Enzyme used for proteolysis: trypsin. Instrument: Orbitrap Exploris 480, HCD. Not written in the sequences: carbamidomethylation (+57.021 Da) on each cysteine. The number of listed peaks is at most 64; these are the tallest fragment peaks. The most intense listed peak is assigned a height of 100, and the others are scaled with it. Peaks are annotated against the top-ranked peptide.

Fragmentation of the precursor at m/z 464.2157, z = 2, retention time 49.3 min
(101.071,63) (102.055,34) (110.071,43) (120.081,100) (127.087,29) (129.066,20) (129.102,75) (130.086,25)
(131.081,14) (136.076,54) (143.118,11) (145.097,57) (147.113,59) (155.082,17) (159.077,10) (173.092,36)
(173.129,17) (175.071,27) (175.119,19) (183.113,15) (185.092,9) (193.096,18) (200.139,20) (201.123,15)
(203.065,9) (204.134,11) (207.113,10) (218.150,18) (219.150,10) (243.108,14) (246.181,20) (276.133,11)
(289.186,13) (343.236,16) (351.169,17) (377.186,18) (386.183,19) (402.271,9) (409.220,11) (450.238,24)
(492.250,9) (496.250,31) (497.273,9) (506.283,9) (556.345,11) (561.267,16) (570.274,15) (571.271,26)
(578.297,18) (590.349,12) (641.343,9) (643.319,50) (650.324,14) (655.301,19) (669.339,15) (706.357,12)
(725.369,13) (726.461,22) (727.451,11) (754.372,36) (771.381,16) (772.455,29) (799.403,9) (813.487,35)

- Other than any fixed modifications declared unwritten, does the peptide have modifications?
  Yes. Modification(s): oxidation on M6.

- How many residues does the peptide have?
  Length: 8 residues.

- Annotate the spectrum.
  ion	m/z
immonium F	120.081
y1-H2O	129.102
immonium Q	101.071
y1	147.113
a2	175.071
y1-NH3	130.086
y4	450.238
y5	578.297
y3	351.169
y5-NH3	561.267
y6	725.369
y2	204.134
b2	203.065

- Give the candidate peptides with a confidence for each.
  #1 DSFQVM[Oxidation]GK, probability 99%
Likely co-fragmented peptide: TFHPSVESTLAAK, 3+, precursor 463.24. Ions: y2 218.150, y3 289.186, b3 386.183, y4 402.271, y6 590.349, b6 669.339